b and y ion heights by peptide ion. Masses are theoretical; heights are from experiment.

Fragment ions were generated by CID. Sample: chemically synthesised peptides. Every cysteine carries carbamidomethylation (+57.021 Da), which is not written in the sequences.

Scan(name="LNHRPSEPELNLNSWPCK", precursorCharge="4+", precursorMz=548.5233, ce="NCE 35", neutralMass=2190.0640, mz_array=[183.100, 202.602, 206.787, 228.134, 261.151, 295.641, 307.143, 311.163, 339.157, 353.193, 354.177, 365.193, 396.179, 404.196, 417.714, 429.886, 452.721, 466.241, 467.581, 505.595, 509.742, 521.294, 530.762, 534.606, 566.284, 587.304, 590.276, 596.632, 609.633, 618.347, 630.806, 644.326, 655.320, 677.308, 679.332, 682.327, 693.334, 700.868, 743.853, 757.889, 787.369, 791.350, 801.405, 834.422, 894.445, 904.435, 931.474, 982.476, 1060.517], intensity_array=[1, 1, 1, 5, 2, 4, 3, 1, 6, 1, 1, 1, 9, 58, 3, 8, 16, 2, 31, 25, 3, 9, 40, 30, 2, 28, 29, 27, 1, 1, 3, 100, 3, 25, 4, 14, 5, 36, 4, 13, 1, 15, 19, 1, 8, 1, 1, 1, 1], assignment=["b3 2+", "y3 2+", "b5 3+", "b2", "b4 2+", "y4 2+", "y2", "b8 3+", "y5 2+", "b6 2+", "b9 3+", "b3", "y6 2+", "y3", "b7 2+", "b11 3+", "y7 2+", "b8 2+", "b12 3+", "b13 3+", "y8 2+", "b4", "b9 2+", "b14 3+", "y9 2+", "b10 2+", "y4", "b15 3+", "y15 3+", "b5", "y10 2+", "b11 2+", "y16 3+", "y5", "y11 2+", "b17 3+", "y17 3+", "b12 2+", "y12 2+", "b13 2+", "y13 2+", "y6", "b14 2+", "b7", "b15 2+", "y7", "b8", "y16 2+", "b9"])

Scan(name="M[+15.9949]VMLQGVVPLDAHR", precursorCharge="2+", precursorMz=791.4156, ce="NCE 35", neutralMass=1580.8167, mz_array=[247.111, 312.178, 378.152, 383.215, 404.227, 482.272, 491.236, 498.242, 546.301, 602.844, 611.326, 619.294, 668.364, 676.316, 704.360, 708.379, 717.898, 775.384, 807.447, 874.453, 906.516, 963.537, 971.505, 1084.589, 1091.596, 1199.616, 1204.680, 1270.653, 1335.720, 1407.712, 1434.789], intensity_array=[1, 1, 11, 7, 1, 1, 5, 7, 1, 2, 1, 11, 5, 13, 1, 100, 1, 19, 37, 30, 8, 47, 1, 2, 15, 2, 11, 2, 2, 3, 1], assignment=["b2", "y2", "b3", "y3", "y7 2+", "y9 2+", "b4", "y4", "y10 2+", "y11 2+", "y5", "b5", "y12 2+", "b6", "b13 2+", "y6", "y13 2+", "b7", "y7", "b8", "y8", "y9", "b9", "b10", "y10", "b11", "y11", "b12", "y12", "b13", "y13"])

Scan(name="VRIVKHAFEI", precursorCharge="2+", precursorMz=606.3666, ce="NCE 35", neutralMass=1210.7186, mz_array=[256.177, 261.145, 367.245, 369.261, 402.764, 408.213, 468.329, 476.298, 478.782, 479.250, 540.819, 556.832, 596.424, 616.309, 733.483, 744.404, 804.520, 843.472, 951.589, 956.556, 1080.631, 1112.657], intensity_array=[2, 1, 1, 2, 6, 3, 10, 32, 1, 3, 100, 2, 40, 7, 10, 4, 15, 1, 5, 3, 2, 1], assignment=["b2", "y2", "b6 2+", "b3", "b7 2+", "y3", "b4", "b8 2+", "y8 2+", "y4", "b9 2+", "y9 2+", "b5", "y5", "b6", "y6", "b7", "y7", "b8", "y8", "b9", "y9"])

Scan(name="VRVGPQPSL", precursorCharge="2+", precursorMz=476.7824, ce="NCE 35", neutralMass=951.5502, mz_array=[219.134, 255.163, 256.177, 316.187, 319.193, 355.245, 367.719, 411.235, 427.248, 444.245, 509.319, 541.298, 598.320, 637.378, 697.388, 734.431, 821.463, 853.489], intensity_array=[15, 1, 11, 73, 2, 3, 10, 33, 1, 3, 1, 3, 2, 100, 18, 4, 5, 1], assignment=["y2", "b5 2+", "b2", "y3", "b6 2+", "b3", "b7 2+", "b8 2+", "y8 2+", "y4", "b5", "y5", "y6", "b6", "y7", "b7", "b8", "y8"])

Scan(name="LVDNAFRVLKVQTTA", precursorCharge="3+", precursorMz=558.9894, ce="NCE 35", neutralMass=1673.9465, mz_array=[191.103, 213.160, 292.150, 324.190, 328.187, 408.722, 420.209, 430.266, 442.230, 458.256, 508.317, 513.267, 514.798, 519.277, 578.846, 581.851, 617.369, 628.380, 647.372, 660.335, 674.391, 692.409, 731.904, 742.933, 760.456, 781.438, 793.457, 816.436, 859.525, 915.505, 1028.589, 1255.752], intensity_array=[2, 6, 2, 1, 1, 2, 1, 1, 2, 10, 7, 2, 26, 1, 1, 5, 2, 3, 4, 1, 4, 11, 100, 17, 2, 9, 24, 2, 1, 3, 4, 1], assignment=["y2", "b2", "y3", "y6 2+", "b3", "b7 2+", "y4", "y8 2+", "b4", "b8 2+", "y9 2+", "b5", "b9 2+", "y5", "b10 2+", "y10 2+", "y11 2+", "b11 2+", "y6", "b6", "y12 2+", "b12 2+", "y13 2+", "b13 2+", "y7", "y14 2+", "b14 2+", "b7", "y8", "b8", "b9", "b11"])

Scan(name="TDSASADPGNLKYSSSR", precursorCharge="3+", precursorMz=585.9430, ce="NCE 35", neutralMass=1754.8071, mz_array=[175.095, 175.119, 217.082, 262.151, 300.143, 304.114, 349.183, 364.190, 375.151, 420.732, 462.183, 506.265, 533.220, 554.791, 579.275, 599.278, 612.304, 647.823, 648.247, 660.807, 691.339, 704.323, 726.857, 727.373, 745.300, 747.839, 770.374, 791.355, 802.321, 827.887, 840.457, 916.364, 954.500, 1011.522, 1029.448, 1108.575, 1157.543], intensity_array=[1, 1, 9, 1, 1, 4, 1, 1, 3, 1, 4, 2, 4, 79, 3, 3, 15, 44, 44, 1, 100, 2, 29, 29, 1, 3, 96, 1, 1, 5, 1, 1, 1, 1, 1, 1, 1], assignment=["y3 2+", "y1", "b2", "y2", "y5 2+", "b3", "y3", "y6 2+", "b4", "y7 2+", "b5", "y9 2+", "b6", "y10 2+", "b12 2+", "y5", "y11 2+", "y12 2+", "b7", "b13 2+", "y13 2+", "b14 2+", "y14 2+", "y6", "b8", "b15 2+", "y15 2+", "b16 2+", "b9", "y16 2+", "y7", "b10", "y8", "y9", "b11", "y10", "b12"])

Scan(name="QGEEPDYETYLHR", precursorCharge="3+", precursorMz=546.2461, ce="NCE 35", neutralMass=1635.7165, mz_array=[156.593, 175.119, 186.087, 213.135, 294.666, 312.178, 315.130, 345.190, 409.711, 425.262, 444.173, 491.243, 588.325, 597.283, 656.252, 661.804, 689.373, 726.326, 731.810, 754.836, 818.416, 819.316, 948.358, 981.479, 1049.406, 1096.506, 1212.469], intensity_array=[1, 2, 1, 1, 2, 5, 1, 7, 6, 8, 1, 21, 11, 100, 2, 18, 9, 7, 2, 5, 3, 1, 1, 1, 1, 1, 1], assignment=["y2 2+", "y1", "b2", "y3 2+", "y4 2+", "y2", "b3", "y5 2+", "y6 2+", "y3", "b4", "y7 2+", "y4", "y9 2+", "b6", "y10 2+", "y5", "y11 2+", "b12 2+", "y12 2+", "y6", "b7", "b8", "y7", "b9", "y8", "b10"])

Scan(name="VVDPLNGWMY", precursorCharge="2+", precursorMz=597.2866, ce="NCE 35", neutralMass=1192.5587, mz_array=[182.081, 199.144, 313.122, 314.171, 499.201, 524.308, 556.222, 638.351, 670.265, 695.372, 783.349, 880.402, 881.452, 995.429, 1012.492], intensity_array=[37, 8, 33, 43, 22, 54, 53, 29, 30, 10, 4, 61, 65, 18, 100], assignment=["y1", "b2", "y2", "b3", "y3", "b5", "y4", "b6", "y5", "b7", "y6", "y7", "b8", "y8", "b9"])

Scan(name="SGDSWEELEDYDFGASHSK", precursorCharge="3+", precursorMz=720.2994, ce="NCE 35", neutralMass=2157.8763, mz_array=[234.145, 260.088, 265.140, 347.120, 367.185, 371.204, 424.698, 458.236, 506.230, 529.273, 533.199, 563.744, 586.294, 628.265, 662.242, 684.807, 733.363, 749.328, 791.284, 813.850, 848.390, 904.368, 906.889, 950.405, 963.377, 1006.893, 1007.919, 1011.453, 1033.411, 1036.429, 1126.480, 1148.438, 1311.501, 1368.607, 1426.528, 1497.649], intensity_array=[5, 16, 8, 15, 4, 11, 9, 13, 12, 10, 20, 6, 22, 27, 29, 77, 13, 39, 11, 86, 13, 10, 67, 100, 10, 16, 90, 16, 4, 15, 5, 3, 10, 1, 1, 1], assignment=["y2", "b3", "y5 2+", "b4", "y7 2+", "y3", "y8 2+", "y4", "y9 2+", "y5", "b5", "y10 2+", "y6", "y11 2+", "b6", "y12 2+", "y7", "y13 2+", "b7", "y14 2+", "y8", "b8", "y15 2+", "y16 2+", "b17 2+", "b18 2+", "y17 2+", "y9", "b9", "y18 2+", "y10", "b10", "b11", "y12", "b12", "y13"])

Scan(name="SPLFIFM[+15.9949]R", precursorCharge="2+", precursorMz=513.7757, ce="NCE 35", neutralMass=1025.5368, mz_array=[175.119, 185.092, 291.657, 298.176, 322.154, 365.191, 421.733, 445.245, 469.223, 470.260, 558.329, 582.307, 705.397, 729.375, 842.459, 852.432, 939.512], intensity_array=[3, 9, 1, 31, 8, 1, 22, 39, 60, 45, 29, 100, 5, 94, 31, 4, 1], assignment=["y1", "b2", "y4 2+", "b3", "y2", "y5 2+", "y6 2+", "b4", "y3", "y7 2+", "b5", "y4", "b6", "y5", "y6", "b7", "y7"])

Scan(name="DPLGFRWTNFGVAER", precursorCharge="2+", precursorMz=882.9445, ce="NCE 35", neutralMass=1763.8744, mz_array=[304.162, 326.171, 375.199, 383.193, 447.227, 474.267, 487.248, 530.261, 531.289, 540.267, 544.270, 617.804, 618.318, 646.315, 678.357, 686.362, 691.852, 695.849, 720.363, 731.367, 776.905, 792.400, 795.889, 825.431, 872.441, 893.448, 973.489, 1079.527, 1087.532, 1234.600, 1235.628, 1291.622, 1390.690, 1439.718, 1461.727, 1552.802, 1590.770, 1649.855], intensity_array=[1, 1, 1, 1, 1, 1, 1, 1, 1, 1, 1, 1, 1, 1, 1, 1, 1, 1, 1, 1, 1, 1, 1, 100, 1, 1, 1, 1, 1, 1, 1, 1, 1, 1, 1, 1, 1, 1], assignment=["y2", "b3", "y3", "b4", "y8 2+", "y4", "b8 2+", "b5", "y5", "y9 2+", "b9 2+", "b10 2+", "y10 2+", "b11 2+", "y6", "b6", "y11 2+", "b12 2+", "y12 2+", "b13 2+", "y13 2+", "y7", "b14 2+", "y14 2+", "b7", "y8", "b8", "y9", "b9", "b10", "y10", "b11", "b12", "y12", "b13", "y13", "b14", "y14"])

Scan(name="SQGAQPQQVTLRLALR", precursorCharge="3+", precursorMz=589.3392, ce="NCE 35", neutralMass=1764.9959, mz_array=[180.124, 216.098, 273.119, 288.203, 314.716, 344.156, 359.240, 371.258, 421.782, 471.316, 472.215, 472.324, 535.346, 569.268, 599.375, 628.425, 647.847, 647.901, 697.326, 704.389, 711.931, 739.907, 741.509, 747.449, 775.960, 796.449, 825.385, 839.989, 924.453, 941.625, 1025.501, 1138.585], intensity_array=[1, 5, 2, 1, 1, 3, 1, 1, 1, 1, 4, 4, 1, 1, 1, 1, 50, 50, 1, 1, 20, 1, 1, 8, 100, 1, 1, 1, 1, 1, 1, 1], assignment=["y3 2+", "b2", "b3", "y2", "y5 2+", "b4", "y3", "y6 2+", "y7 2+", "y8 2+", "b5", "y4", "y9 2+", "b6", "y10 2+", "y5", "b12 2+", "y11 2+", "b7", "b13 2+", "y12 2+", "b14 2+", "y6", "y13 2+", "y14 2+", "b15 2+", "b8", "y15 2+", "b9", "y8", "b10", "b11"])